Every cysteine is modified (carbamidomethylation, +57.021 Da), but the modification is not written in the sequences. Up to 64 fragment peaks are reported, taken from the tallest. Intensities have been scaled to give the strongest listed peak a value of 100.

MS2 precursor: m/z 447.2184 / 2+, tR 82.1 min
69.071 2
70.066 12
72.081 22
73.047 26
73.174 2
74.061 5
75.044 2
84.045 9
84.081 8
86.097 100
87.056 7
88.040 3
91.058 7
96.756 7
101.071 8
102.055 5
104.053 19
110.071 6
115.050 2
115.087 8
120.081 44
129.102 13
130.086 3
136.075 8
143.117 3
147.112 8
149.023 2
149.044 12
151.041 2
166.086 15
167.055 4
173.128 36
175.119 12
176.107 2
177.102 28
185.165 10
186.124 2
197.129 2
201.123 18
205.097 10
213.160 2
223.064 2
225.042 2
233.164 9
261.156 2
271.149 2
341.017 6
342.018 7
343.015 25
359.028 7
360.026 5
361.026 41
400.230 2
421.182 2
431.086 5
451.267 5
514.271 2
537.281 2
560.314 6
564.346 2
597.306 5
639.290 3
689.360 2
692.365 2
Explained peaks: immonium P (70.066), immonium T (74.061), immonium Q-17 (84.045), a1 (87.056), immonium Q (101.071), immonium M (104.053), immonium F (120.081), y1 (166.086), b2 (271.149), b5 (597.306)
Candidate peptides:
#1 NRPQTMF	0.75
Precursor neutral mass: 892.422 Da

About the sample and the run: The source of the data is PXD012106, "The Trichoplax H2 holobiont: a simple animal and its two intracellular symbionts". Organism(s): Trichoplax sp. H2. Sample conditions: material: whole animals. Proteolysis was carried out with trypsin. Spectra were recorded on Q Exactive using HCD fragmentation.